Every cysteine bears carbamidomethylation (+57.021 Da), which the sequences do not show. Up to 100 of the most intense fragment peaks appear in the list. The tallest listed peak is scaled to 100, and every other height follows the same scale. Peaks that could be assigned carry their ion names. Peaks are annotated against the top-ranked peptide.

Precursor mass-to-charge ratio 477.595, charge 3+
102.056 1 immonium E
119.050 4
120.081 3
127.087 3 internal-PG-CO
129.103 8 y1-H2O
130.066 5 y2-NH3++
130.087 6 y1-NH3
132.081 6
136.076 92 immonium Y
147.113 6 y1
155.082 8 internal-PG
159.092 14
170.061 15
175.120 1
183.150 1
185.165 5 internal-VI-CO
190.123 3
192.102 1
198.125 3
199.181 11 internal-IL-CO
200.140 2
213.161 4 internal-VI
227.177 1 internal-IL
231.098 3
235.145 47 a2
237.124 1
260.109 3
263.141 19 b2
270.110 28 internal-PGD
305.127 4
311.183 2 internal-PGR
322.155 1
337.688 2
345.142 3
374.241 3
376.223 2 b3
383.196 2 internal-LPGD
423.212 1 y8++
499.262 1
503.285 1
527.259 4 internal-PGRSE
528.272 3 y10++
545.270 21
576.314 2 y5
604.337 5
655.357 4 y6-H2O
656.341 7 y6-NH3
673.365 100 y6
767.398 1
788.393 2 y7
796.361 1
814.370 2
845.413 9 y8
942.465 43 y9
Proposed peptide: YVILPGDPGRSEK [almost certain, 99%]
PTMs: none | Share of listed intensity explained: 80% | Backbone bonds with an ion: 8 of 12 | Source protein: Uridine phosphorylase (udp, A0A0B7GXK4) | Neutral mass: 1429.763 Da | Order taken from the database: Y1-V2, G9-E12

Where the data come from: The sample: material: cell pellet. Digestion enzyme: trypsin. Instrument of acquisition: Q Exactive.